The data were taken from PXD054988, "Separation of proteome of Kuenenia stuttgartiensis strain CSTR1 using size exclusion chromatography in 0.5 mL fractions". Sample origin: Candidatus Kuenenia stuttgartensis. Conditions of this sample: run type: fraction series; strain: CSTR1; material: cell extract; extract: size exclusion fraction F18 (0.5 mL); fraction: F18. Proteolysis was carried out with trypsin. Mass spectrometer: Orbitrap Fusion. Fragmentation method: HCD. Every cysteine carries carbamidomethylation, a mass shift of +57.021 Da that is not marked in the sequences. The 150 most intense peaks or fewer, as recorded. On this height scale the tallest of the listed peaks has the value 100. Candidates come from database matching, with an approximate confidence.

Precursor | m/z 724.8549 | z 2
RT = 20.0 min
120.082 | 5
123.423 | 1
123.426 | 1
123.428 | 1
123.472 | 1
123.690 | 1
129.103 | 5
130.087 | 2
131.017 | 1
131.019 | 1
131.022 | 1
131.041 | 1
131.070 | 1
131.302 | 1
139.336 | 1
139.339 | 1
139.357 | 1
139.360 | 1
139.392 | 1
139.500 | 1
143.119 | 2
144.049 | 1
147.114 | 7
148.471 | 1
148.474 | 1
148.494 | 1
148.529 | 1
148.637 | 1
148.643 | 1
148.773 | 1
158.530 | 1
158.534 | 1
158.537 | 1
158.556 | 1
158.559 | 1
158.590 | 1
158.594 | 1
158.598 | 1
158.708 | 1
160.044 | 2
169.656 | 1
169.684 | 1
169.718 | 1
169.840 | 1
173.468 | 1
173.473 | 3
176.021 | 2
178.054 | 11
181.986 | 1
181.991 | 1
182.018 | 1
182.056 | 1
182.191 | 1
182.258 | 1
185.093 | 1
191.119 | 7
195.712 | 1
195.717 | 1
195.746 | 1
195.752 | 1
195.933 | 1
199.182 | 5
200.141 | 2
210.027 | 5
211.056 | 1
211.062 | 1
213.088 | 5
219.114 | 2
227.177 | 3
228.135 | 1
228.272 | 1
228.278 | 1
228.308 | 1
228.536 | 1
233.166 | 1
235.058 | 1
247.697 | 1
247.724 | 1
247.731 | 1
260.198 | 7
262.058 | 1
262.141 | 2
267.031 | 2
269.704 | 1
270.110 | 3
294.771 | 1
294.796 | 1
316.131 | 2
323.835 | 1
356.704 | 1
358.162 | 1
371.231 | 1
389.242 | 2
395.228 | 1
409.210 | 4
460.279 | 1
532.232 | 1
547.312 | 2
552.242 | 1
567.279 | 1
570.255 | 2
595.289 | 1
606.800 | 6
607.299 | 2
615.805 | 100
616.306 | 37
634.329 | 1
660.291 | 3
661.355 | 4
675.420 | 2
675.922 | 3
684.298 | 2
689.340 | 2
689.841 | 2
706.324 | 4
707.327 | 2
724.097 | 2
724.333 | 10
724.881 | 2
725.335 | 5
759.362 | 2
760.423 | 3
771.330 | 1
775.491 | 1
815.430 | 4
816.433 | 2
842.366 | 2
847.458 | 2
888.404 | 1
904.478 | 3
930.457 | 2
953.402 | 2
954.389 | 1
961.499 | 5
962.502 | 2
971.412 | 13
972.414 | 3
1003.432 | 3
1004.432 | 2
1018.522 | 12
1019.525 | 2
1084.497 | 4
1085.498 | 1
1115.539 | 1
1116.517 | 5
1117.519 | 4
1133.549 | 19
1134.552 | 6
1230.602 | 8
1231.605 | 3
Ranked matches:
* AFPN(deam)GGGSVNSAEIK [0.99]
Modified residues: deamidation on N4
Elemental formula: C62H97N17O23
Share of listed intensity explained: 58%
Stretches of unproven order: none
Peak assignments:
615.805 y13^2+
616.306 y13^2+ isotope
1133.549 y12
1018.522 y11
1230.602 y13
191.119 a2
260.198 y2
147.114 y1
1134.552 y12 isotope
606.800 y13-H2O^2+
213.088 int(PN(deam))
1116.517 y12-NH3
120.082 imm(F)
129.103 y1-H2O
961.499 y10
1117.519 y12-NH3 isotope
661.355 y6
1231.605 y13 isotope
904.478 y9
270.110 int(PN(deam)G)
760.423 y7
1019.525 y11 isotope
219.114 b2
689.340 y14^2+
130.087 y1-NH3
607.299 y13-H2O^2+ isotope
847.458 y8
547.312 y5
689.841 y14^2+ isotope
389.242 y3
962.502 y10 isotope
1115.539 y12-H2O
771.330 b9-NH3
371.231 y3-H2O
567.279 y12^2+
460.279 y4
185.093 int(PN(deam)-CO)